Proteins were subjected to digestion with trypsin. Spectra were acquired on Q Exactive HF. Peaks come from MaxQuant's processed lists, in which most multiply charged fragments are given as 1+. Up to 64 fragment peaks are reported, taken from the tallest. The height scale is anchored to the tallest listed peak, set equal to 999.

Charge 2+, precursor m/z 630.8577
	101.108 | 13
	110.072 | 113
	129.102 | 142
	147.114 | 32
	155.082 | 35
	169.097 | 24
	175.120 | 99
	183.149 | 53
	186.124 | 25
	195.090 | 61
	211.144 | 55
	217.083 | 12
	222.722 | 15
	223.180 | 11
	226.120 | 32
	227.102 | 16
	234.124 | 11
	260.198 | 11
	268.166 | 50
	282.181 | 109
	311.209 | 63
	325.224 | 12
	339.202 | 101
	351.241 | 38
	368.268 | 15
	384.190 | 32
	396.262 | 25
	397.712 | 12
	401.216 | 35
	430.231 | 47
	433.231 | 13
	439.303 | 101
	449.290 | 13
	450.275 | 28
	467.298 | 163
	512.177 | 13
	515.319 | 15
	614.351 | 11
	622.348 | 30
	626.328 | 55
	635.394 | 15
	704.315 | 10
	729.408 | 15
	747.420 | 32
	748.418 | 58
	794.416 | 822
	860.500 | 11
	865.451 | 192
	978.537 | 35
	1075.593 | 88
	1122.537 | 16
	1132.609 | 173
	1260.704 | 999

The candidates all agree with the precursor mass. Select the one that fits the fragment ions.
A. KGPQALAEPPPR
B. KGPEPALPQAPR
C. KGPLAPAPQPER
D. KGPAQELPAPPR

C
b and y ions matched in the spectrum: 5 for A, 5 for B, 15 for C and 5 for D.

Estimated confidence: very strong, 99%
Ion assignments: 1260.704 = precursor; 794.416 = y7; 865.451 = y8; 1132.609 = y11; 467.298 = b5; 282.181 = PLA internal; 339.202 = GPLA internal; 439.303 = a5; 175.120 = y1; 1075.593 = y10; 211.144 = PL internal; 626.328 = y5; 183.149 = PL-CO internal; 268.166 = GPL internal; 401.216 = y3; 155.082 = GP internal; 978.537 = y9; 384.190 = y3-NH3; 226.120 = PQ internal; 622.348 = precursor-NH3^2+; 450.275 = b5-NH3; 396.262 = b4; 186.124 = b2; 169.097 = b2-NH3; 227.102 = PE internal; 368.268 = a4; 635.394 = b7; 101.108 = a1; 433.231 = y8^2+; 449.290 = b5-H2O; 397.712 = y7^2+; 860.500 = b9